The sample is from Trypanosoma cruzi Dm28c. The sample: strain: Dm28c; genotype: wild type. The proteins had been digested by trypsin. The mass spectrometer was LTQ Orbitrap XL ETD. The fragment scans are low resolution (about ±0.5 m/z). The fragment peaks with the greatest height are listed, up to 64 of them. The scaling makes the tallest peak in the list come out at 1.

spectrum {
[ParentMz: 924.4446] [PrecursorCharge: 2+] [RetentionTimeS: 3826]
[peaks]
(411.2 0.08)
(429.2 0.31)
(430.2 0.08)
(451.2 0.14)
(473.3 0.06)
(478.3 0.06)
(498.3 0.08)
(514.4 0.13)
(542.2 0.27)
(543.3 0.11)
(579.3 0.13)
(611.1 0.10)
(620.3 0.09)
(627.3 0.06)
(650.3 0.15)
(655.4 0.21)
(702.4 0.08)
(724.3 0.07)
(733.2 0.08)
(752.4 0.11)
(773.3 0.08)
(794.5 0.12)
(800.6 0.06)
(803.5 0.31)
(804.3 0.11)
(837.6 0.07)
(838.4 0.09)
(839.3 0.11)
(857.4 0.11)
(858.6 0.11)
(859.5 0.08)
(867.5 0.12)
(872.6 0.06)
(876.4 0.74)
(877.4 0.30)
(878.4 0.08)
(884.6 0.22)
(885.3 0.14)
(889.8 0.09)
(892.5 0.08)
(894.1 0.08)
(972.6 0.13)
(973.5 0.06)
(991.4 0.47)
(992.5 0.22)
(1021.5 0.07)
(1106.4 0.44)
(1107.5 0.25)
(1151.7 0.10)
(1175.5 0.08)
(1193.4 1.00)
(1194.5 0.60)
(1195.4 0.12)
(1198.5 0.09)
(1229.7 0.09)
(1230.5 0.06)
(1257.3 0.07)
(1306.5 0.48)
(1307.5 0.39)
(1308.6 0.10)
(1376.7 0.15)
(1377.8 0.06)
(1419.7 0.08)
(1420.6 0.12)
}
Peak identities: 1193.4 (y10), 876.4 (y7), 1194.5 (y10+i), 1306.5 (y11), 991.4 (y8), 1106.4 (y9), 1307.5 (y11+i), 803.5 (y13(2+)), 429.2 (b3), 877.4 (y7+i), 542.2 (b4), 1107.5 (y9+i), 992.5 (y8+i), 655.4 (b5), 650.3 (y5), 451.2 (y3), 579.3 (y4), 794.5 (y13-H2O(2+)), 857.4 (b7), 543.3 (b4+i), 1198.5 (b10), 1175.5 (y10-H2O), 411.2 (b3-H2O), 1419.7 (y12), 430.2 (b3+i), 724.3 (b6-H2O), 627.3 (a5)
Sequences that fit:
  IEWILSDDPEAQEFR	near certain, 99%
Mods: none; Chemical formula: C83H122N20O28; Matched intensity: 67%; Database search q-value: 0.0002; From protein: Branchpoint-bridging protein (TCDM_02938, V5B558); Position in protein: 237-251; Taxon: Trypanosoma cruzi; Measured neutral mass: 1846.875 Da